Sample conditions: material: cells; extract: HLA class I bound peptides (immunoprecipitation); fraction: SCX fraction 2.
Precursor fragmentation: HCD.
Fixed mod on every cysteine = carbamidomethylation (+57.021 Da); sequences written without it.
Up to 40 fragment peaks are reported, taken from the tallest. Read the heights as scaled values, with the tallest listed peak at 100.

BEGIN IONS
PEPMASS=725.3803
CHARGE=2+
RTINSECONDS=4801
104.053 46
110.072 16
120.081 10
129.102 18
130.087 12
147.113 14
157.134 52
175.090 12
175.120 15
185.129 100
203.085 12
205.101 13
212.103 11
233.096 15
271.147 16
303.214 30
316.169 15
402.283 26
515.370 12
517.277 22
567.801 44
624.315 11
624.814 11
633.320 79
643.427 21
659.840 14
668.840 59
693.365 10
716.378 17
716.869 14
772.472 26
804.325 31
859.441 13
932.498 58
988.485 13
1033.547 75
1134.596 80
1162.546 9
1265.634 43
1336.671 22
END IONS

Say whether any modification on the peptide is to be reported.
No reportable modification.

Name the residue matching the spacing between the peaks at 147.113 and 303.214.
For a gap of 156.101, the match is arginine (R), with residue mass 156.101.

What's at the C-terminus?
Lysine, written K.

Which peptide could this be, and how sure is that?
IAMTTCEQIVRK - very strong, 99%

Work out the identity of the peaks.
185.129: b2
1134.596: y9
633.320: y10^2
1033.547: y8
668.840: y11^2
932.498: y7
157.134: a2
104.053: imm(M)
567.801: y9^2
1265.634: y10
303.214: y2
772.472: y6
402.283: y3
517.277: y8^2
1336.671: y11
643.427: y5
129.102: y1-H2O
716.378: prec-H2O^2
316.169: b3
233.096: internal MT
716.869: prec-NH3^2
659.840: y11-H2O^2
147.113: y1
205.101: internal MT-CO
515.370: y4
130.087: y1-NH3
175.090: internal AM-CO
203.085: internal AM
624.315: y10-H2O^2
624.814: y10-NH3^2

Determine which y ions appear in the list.
y1, y2, y3, y4, y5, y6, y7, y8, y9, y10 and y11.

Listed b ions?
b2 and b3.

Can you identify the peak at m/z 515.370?
The ion y4 accounts for m/z 515.370: the last 4 residues (IVRK), charge 1+.

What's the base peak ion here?
At m/z 185.129: b2, corresponding to the first 2 residues (IA), charge 1+.